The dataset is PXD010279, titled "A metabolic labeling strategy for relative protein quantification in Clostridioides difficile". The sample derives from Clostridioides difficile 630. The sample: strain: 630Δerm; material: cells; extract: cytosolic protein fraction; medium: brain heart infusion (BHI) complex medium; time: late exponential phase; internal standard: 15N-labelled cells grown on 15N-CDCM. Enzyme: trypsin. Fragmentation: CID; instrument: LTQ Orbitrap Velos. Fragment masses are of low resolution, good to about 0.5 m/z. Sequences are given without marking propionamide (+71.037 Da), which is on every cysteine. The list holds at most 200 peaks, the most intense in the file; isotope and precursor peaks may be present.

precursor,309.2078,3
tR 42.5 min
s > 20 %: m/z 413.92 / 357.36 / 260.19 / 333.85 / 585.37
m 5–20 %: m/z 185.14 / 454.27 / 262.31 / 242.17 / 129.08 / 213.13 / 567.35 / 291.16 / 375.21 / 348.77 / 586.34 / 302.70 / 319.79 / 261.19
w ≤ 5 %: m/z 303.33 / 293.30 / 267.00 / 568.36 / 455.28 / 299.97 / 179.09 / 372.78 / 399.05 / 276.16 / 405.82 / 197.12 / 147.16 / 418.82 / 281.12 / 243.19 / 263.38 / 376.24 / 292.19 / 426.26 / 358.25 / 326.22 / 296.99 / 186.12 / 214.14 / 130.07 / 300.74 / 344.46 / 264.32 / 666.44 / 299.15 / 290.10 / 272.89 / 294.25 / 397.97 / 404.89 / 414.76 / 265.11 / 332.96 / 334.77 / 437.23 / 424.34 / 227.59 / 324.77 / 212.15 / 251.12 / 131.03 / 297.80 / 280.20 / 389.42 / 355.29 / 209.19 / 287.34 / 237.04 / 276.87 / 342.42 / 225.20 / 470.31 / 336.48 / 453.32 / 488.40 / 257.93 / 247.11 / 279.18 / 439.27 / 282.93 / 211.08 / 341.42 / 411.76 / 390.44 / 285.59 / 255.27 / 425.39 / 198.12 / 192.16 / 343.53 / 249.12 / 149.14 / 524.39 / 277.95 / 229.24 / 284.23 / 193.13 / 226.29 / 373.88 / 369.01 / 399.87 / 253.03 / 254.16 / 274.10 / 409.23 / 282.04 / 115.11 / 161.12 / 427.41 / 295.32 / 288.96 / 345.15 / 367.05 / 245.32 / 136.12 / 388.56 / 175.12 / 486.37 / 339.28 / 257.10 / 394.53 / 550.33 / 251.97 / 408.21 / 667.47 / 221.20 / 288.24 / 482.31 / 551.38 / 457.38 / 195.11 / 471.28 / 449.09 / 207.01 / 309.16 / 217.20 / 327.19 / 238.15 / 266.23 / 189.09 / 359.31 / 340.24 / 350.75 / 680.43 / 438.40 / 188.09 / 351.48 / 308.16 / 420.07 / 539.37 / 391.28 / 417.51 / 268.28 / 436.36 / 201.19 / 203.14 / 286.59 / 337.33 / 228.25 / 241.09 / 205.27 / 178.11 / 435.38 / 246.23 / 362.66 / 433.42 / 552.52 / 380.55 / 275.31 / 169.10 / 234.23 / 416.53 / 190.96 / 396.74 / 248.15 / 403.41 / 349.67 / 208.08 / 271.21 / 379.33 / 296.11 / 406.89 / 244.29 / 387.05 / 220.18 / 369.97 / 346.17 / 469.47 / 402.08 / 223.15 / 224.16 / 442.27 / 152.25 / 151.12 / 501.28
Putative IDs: {"VLKPIDIK": "99%"}
Mods: none | Calculated mass: 924.6008 Da | Organism: Clostridioides difficile | Measured neutral mass: 924.602 Da | Residues the ladder does not order: P4-I5, I7-K8
Marked peaks: 260.19 (y2), 375.21 (y3), 585.37 (y5), 293.30 (y5(2+)), 357.36 (y6(2+)), 413.92 (y7(2+)), 213.13 (b2), 333.85 (b6(2+)), 129.08 (y1-18), 242.17 (y2-18), 567.35 (y5-18), 185.14 (a2), 303.33 (parent-18(3+)), 376.24 (y3 M+1), 586.34 (y5 M+1)